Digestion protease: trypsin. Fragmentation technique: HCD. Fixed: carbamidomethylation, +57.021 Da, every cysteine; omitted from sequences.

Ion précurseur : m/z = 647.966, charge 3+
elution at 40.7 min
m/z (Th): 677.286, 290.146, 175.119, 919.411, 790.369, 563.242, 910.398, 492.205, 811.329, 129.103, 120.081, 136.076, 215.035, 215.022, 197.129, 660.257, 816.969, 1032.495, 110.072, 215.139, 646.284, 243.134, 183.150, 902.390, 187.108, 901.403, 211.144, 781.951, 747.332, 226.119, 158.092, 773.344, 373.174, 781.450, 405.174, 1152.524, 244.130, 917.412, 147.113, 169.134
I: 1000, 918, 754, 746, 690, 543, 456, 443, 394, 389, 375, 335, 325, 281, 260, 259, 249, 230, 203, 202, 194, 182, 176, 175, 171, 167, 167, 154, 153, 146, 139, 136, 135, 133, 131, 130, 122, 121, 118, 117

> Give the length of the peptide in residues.
Number of residues: 17.

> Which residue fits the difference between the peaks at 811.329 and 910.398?
A gap of 99.069 fits valine (V), residue mass 99.068.

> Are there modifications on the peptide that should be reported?
Yes, list oxidation on M7.

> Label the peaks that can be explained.
immonium F = 120.081 | y(1)-NH3 = 158.092 | y(1) = 175.119 | internal LE-CO = 215.139 | b(2)-H2O = 226.119 | internal LE = 243.134 | b(2) = 244.130 | y(2) = 290.146 | b(3) = 373.174 | y(3) = 405.174 | y(4) = 492.205 | y(5) = 563.242 | b(6)-H2O = 646.284 | y(6)-NH3 = 660.257 | y(6) = 677.286 | b(7)-CH4SO = 747.332 | y(7)-NH3 = 773.344 | y(7) = 790.369 | b(7) = 811.329 | y(8)-H2O = 901.403 | y(8)-NH3 = 902.390 | b(8) = 910.398 | y(8) = 919.411 | y(9) = 1032.495 | b(10) = 1152.524

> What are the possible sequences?
DKEFGSM[Oxidation]VLELNASDDR
Chance of being right: 98%

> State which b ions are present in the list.
b2, b3, b7, b8 and b10.

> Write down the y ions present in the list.
y1, y2, y3, y4, y5, y6, y7, y8 and y9.